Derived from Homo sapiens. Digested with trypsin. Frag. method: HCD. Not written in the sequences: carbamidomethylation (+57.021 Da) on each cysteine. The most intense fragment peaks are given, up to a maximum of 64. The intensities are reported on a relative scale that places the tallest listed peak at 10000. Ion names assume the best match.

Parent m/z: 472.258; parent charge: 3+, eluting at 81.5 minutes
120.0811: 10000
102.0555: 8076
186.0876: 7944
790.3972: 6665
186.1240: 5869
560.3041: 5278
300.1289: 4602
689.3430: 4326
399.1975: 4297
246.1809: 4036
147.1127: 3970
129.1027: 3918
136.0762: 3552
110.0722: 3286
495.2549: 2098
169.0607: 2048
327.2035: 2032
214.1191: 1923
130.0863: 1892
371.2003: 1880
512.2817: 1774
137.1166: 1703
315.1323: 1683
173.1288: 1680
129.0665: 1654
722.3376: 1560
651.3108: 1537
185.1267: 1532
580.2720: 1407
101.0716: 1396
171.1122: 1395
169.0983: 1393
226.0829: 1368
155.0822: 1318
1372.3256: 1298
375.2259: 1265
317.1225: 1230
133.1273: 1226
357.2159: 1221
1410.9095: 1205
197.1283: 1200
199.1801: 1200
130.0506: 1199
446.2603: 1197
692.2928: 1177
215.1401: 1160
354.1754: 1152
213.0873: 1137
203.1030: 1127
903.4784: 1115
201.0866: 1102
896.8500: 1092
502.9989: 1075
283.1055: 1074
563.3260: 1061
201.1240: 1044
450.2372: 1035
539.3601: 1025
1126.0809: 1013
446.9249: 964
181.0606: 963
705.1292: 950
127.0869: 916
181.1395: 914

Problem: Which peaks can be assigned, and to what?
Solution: 147.1127 -> y1 +K, 246.1809 -> y2 +V, 375.2259 -> y3 +E, 446.2603 -> y4 +A, 560.3041 -> y5 +N, 689.3430 -> y6 +E, 790.3972 -> y7 +T, 903.4784 -> y8 +L, 186.0876 -> b2 +GQ, 300.1289 -> b3 +N, 399.1975 -> b4 +V, 512.2817 -> b5 +L, 129.1027 -> y1-H2O, 130.0863 -> y1-NH3, 357.2159 -> y3-H2O, 169.0607 -> b2-NH3, 283.1055 -> b3-NH3, 495.2549 -> b5-NH3, 371.2003 -> a4, 315.1323 -> internal ENA, 327.2035 -> internal NVL, 101.0716 -> Imm-Q, 102.0555 -> Imm-E

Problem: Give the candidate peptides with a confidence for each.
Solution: GQNVLLTENAEVK
Probability: 0.99
Other candidates: nothing close

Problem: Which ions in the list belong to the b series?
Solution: b2, b3, b4 and b5.

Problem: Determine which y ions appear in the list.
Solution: y1, y2, y3, y4, y5, y6, y7 and y8.

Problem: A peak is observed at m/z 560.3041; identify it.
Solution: m/z 560.3041, ion y5, the last 5 residues (NAEVK), charge 1+.